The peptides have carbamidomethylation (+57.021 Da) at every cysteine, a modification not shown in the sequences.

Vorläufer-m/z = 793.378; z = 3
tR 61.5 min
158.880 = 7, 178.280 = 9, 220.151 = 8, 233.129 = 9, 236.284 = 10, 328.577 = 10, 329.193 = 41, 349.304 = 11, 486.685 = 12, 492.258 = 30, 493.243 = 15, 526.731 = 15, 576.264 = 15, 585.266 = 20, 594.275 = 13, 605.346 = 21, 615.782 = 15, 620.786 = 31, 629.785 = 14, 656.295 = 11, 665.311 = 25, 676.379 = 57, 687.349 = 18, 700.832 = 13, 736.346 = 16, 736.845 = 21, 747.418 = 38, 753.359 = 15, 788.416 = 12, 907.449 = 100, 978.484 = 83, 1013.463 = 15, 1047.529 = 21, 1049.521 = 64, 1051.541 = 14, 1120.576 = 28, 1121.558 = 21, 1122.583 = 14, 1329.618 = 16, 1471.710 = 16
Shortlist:
  VVGSAHSDPYSSAAAACAALYGPR (99%)
Mods: only the fixed ones; Protein: Citrate synthase (aarA, A0A0D8FWD8); Protein's organism: Ferrimicrobium acidiphilum; Measured neutral mass: 2377.112 Da
Annotated peaks:
m/z 329.193: y3+
m/z 492.258: y4+
m/z 585.266: b12-H2O++
m/z 594.275: b12++
m/z 605.346: y5+
m/z 620.786: b13-H2O++
m/z 629.785: b13++
m/z 656.295: b14-H2O++
m/z 665.311: b14++
m/z 676.379: y6+
m/z 700.832: b15++
m/z 736.346: b16++
m/z 736.845: b16++ iso1
m/z 747.418: y7+
m/z 753.359: b8+
m/z 907.449: y8+
m/z 978.484: y9+
m/z 1013.463: b10+
m/z 1049.521: y10+
m/z 1120.576: y11+
m/z 1329.618: b14+
m/z 1471.710: b16+

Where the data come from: The sample was prepared from Ferrimicrobium acidiphilum DSM 19497. Conditions of this sample: strain: DSM 19497; material: cells. The enzyme used for digestion was trypsin. Fragmentation by HCD; spectra measured on Orbitrap Fusion.